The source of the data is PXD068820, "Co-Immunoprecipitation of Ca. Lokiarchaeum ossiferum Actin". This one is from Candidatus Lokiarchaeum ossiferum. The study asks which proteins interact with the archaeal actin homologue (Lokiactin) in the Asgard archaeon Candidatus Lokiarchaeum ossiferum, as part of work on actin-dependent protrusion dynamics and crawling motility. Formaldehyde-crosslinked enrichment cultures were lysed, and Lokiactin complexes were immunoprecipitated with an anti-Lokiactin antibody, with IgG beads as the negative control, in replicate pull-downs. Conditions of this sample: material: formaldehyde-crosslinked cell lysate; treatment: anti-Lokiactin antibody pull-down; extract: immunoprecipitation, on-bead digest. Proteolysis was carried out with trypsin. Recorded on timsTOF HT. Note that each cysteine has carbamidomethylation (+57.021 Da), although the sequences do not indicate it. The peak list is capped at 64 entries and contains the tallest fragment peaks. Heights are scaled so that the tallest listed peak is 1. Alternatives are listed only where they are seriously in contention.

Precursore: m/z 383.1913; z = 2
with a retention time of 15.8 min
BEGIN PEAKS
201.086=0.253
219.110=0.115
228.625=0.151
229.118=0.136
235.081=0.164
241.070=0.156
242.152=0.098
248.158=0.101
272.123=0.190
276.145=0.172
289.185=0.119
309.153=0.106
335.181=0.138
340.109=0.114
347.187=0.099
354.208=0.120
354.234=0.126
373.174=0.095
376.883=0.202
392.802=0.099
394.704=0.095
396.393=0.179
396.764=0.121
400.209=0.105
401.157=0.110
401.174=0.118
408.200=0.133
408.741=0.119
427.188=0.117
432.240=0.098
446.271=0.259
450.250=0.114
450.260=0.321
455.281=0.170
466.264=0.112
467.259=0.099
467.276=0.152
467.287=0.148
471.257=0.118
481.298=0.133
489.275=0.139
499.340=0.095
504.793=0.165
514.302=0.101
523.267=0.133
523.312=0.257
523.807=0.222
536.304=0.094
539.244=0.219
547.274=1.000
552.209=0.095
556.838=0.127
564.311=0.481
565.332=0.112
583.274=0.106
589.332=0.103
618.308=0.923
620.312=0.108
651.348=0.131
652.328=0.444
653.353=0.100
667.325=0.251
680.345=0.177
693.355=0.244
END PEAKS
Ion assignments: y3 +EAK at 347.187, y5 +AE at 547.274, y6 +A at 618.308, b2 +FA at 219.110, b4-H2O at 401.174
Likeliest peptide: FAAEEAK (75%)